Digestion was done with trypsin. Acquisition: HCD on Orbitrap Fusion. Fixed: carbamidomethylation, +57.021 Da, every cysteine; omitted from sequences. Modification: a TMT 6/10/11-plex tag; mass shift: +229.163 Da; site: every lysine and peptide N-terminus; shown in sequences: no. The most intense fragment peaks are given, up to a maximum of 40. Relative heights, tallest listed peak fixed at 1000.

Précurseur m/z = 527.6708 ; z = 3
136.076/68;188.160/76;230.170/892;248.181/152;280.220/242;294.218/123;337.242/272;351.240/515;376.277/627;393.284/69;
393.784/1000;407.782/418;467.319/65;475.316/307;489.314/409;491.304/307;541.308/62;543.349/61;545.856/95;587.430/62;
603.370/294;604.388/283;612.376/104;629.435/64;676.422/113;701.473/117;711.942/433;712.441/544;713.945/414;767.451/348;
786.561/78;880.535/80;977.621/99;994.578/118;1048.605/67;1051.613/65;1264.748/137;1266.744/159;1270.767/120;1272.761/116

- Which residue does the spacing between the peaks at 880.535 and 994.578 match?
  The gap amounts to 114.043; the matching residue is asparagine (N) at residue mass 114.043.

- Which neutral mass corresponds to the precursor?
  The neutral mass is 1579.991 Da, from (m/z − 1.00728) × 3.

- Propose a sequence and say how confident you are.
  #1 KNIYIDK	99%

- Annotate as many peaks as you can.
  intact tag = 230.17; y1 = 376.28; b2²⁺ = 351.24; b3²⁺ = 407.78; b4²⁺ = 489.31; y4 = 767.45; y2 = 491.30; b6²⁺ = 603.37; y3 = 604.39; b1²⁺ = 294.22; y6 = 994.58; b2 = 701.47; b4 = 977.62; b5²⁺ = 545.86; y5 = 880.54; a3 = 786.56; Y immonium = 136.08; b1 = 587.43

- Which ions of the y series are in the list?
  y1, y2, y3, y4, y5 and y6.

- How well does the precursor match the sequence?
  Calculation gives m/z 527.6708, hence an error of 0.0 ppm.

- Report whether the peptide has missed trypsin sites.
  The chain stayed uncut after K1, which makes 1.